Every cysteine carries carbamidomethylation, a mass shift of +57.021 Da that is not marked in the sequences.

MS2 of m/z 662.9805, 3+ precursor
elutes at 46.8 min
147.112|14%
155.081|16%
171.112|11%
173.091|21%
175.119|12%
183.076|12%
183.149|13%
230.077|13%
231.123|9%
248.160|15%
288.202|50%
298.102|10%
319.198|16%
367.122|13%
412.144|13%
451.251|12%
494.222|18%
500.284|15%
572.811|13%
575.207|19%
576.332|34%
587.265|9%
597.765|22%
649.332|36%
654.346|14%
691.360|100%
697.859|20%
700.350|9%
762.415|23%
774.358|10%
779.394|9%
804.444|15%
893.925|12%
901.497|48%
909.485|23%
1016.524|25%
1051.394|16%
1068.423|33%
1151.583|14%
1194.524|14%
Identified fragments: y1 at 147.112, y2 at 248.160, y3 at 319.198, y6 at 576.332, y7 at 691.360, y8 at 804.444, y9 at 901.497, y9^2+ at 451.251, y10 at 1016.524, y11^2+ at 572.811, y12^2+ at 654.346, y13^2+ at 697.859, y14^2+ at 779.394, y16^2+ at 893.925, b2-H2O at 183.076, b3-H2O at 298.102, b4-H2O at 412.144, b5-H2O at 575.207, b9-H2O at 1068.423, a2 at 173.091, internal DN at 230.077, internal SYKD at 494.222
Call: EADNYSYKDPIDGSIATK
Reliability: confident, 99%
Modifications: none
Chemical formula: C86H131N21O33
Calculated mass: 1985.9218 Da
Protein: phosphoglucomutase (alpha-D-glucose-1,6-bisphosphate-dependent) (100124235, A0A7M7LMW8)
Location: 471-488
Measured neutral mass: 1985.920 Da
Order not fixed by the main ion series: E1-A2, D3-N4, G13-I15

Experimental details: The specimen is from Nasonia vitripennis. Protein digestion was performed with trypsin. Mass spectrometer: Q Exactive HF.